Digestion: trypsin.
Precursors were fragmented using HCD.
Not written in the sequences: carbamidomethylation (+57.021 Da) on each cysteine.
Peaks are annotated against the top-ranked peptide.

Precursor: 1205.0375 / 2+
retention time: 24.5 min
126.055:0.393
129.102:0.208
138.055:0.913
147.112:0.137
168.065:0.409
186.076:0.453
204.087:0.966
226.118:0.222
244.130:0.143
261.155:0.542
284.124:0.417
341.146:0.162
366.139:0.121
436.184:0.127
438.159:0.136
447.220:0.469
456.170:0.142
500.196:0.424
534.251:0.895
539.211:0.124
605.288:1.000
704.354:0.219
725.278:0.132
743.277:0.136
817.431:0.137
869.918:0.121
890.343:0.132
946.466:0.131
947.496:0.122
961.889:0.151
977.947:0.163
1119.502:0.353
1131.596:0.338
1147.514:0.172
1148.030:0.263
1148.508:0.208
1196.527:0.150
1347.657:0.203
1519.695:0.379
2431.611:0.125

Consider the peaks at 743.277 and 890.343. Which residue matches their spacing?
Delta = 147.066; match: phenylalanine (F) (residue mass 147.068).

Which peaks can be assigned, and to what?
129.102 y1-H2O; 147.112 y1; 244.130 y2-NH3; 261.155 y2; 284.124 int. PGE; 341.146 int. GPGE; 438.159 b5-H2O; 447.220 y4; 456.170 b5; 500.196 int. PGETD; 534.251 y5; 539.211 b6-H2O; 605.288 y6; 704.354 y7; 725.278 b8-H2O; 743.277 b8; 817.431 y8; 890.343 b9; 946.466 y9; 1131.596 y11; 1147.514 y23²⁺; 1196.527 precursor-NH3²⁺; 1347.657 y13; 1519.695 y15

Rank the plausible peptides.
DGPGETDAFGN(deam)SEGKELVASGENK
Confidence: 0.99

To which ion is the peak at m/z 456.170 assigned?
The peak at m/z 456.170 is the ion b5, which here means the first 5 residues (DGPGE), charge 1+.

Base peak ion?
m/z 605.288 is y6: the last 6 residues (ASGENK), charge 1+.

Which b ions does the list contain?
b5, b8 and b9.

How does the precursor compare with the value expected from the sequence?
The calculated m/z is 1205.0381, so the error is -0.5 ppm.